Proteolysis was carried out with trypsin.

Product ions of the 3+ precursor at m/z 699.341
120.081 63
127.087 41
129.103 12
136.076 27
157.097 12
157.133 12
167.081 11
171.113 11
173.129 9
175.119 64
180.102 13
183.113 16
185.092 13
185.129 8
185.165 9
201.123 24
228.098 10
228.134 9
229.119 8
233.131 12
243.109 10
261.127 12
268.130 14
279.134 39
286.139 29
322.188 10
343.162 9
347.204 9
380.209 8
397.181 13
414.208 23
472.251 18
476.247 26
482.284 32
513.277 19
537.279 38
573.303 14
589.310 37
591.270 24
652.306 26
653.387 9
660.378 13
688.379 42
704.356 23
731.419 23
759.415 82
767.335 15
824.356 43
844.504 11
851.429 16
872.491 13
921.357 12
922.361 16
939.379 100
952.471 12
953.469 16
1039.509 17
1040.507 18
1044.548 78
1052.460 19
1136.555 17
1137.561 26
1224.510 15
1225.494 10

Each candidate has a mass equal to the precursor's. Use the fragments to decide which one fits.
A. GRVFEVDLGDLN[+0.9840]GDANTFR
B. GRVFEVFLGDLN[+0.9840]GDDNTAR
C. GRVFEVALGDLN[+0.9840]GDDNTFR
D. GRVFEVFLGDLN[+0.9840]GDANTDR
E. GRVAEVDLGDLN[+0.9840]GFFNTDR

C, namely GRVFEVALGDLN[+0.9840]GDDNTFR.

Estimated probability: 99%
Fragment ions:
- y1, 175.12
- y2, 322.19
- y4, 537.28
- y5, 652.31
- y6, 767.34
- y7, 824.36
- y8, 939.38
- y9, 1052.46
- y11, 1224.51
- b5, 589.31
- b6, 688.38
- b7, 759.42
- b7^2+, 380.21
- b8, 872.49
- b10, 1044.55
- y8-17, 922.36
- a7, 731.42
- a8, 844.50
- internal AL-28, 157.13
- internal VA, 171.11
- internal AL, 185.13
- internal EV-28, 201.12
- internal EV, 229.12
- internal LGD, 286.14
- immonium F, 120.08